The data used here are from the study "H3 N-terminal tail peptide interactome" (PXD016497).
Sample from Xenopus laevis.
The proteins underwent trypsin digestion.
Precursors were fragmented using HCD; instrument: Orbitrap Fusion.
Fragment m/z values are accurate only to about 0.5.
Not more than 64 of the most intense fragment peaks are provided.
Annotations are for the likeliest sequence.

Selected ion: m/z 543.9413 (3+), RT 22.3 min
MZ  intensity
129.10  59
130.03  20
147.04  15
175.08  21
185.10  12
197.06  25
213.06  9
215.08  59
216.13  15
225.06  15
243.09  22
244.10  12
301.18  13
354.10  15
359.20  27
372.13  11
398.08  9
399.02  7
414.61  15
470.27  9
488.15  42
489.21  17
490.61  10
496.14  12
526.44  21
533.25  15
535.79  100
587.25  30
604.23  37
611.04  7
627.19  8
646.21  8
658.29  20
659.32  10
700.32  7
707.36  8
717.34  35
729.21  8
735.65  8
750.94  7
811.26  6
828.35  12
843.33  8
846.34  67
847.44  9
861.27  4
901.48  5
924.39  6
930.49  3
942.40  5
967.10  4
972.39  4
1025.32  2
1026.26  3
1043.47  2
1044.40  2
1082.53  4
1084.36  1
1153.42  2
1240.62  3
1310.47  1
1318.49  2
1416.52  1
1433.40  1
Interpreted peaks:
y1 +R	175.08
y3 +IA	359.20
y4 +E	488.15
y5 +V	587.25
y6 +A	658.29
y8 +NE	901.48
b4^2	215.08
b7 +AET	729.21
b8 +N	843.33
b9 +E	972.39
b10 +A	1043.47
y4-H2O	470.27
b12-H2O^2	627.19
y4+i	489.21
First choice: SKPDAETNEAVEIAR
Chance of being right: 0.99
Runners-up: nothing close
Elemental formula: C67H112N20O27
Theoretical neutral mass: 1628.8006 Da
Cleavages seen: 8 of 14
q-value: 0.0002